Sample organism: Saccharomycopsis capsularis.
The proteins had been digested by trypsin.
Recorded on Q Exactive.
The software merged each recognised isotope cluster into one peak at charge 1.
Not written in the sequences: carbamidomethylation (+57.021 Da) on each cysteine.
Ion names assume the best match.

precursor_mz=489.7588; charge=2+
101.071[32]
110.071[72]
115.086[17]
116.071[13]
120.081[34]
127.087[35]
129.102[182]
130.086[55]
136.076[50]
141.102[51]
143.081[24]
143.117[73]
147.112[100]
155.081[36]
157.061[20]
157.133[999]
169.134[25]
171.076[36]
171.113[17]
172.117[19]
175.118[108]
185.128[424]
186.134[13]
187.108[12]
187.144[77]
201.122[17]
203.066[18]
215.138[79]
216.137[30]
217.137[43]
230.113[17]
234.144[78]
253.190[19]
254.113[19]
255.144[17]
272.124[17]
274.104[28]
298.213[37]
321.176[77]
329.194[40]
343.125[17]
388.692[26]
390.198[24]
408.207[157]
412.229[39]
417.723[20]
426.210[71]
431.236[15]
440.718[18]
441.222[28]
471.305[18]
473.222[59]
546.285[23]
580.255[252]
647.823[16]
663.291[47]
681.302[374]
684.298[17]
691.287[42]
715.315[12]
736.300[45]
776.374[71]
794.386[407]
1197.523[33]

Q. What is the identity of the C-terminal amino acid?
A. The residue is lysine (K).

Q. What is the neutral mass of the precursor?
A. It is 977.503 Da, since (m/z − 1.00728) × 2 gives that value.

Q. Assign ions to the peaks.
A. y1 +K (147.112); y2 +S (234.144); y3 +S (321.176); y4 +S (408.207); y6 +GD (580.255); y7 +T (681.302); y8 +L (794.386); b2 +AI (185.128); b3 +L (298.213); y1-H2O (129.102); y1-NH3 (130.086); y2-H2O (216.137); y4-H2O (390.198); y7-H2O (663.291); y8-H2O (776.374); y8-H2O++ (388.692); a2 (157.133); int LT-CO (187.144); int DS (203.066); int LT (215.138); int TGD (274.104)

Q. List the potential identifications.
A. AILTGDSSSK, very strong

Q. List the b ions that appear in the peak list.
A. b2 and b3.

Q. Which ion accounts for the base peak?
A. The signal at m/z 157.133 corresponds to a2, namely the first 2 residues (AI), charge 1+, minus CO.

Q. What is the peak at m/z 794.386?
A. The m/z 794.386 peak is y8, meaning the last 8 residues (LTGDSSSK), charge 1+.

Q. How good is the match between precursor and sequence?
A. Theoretical m/z 489.7587; mass error +0.1 ppm.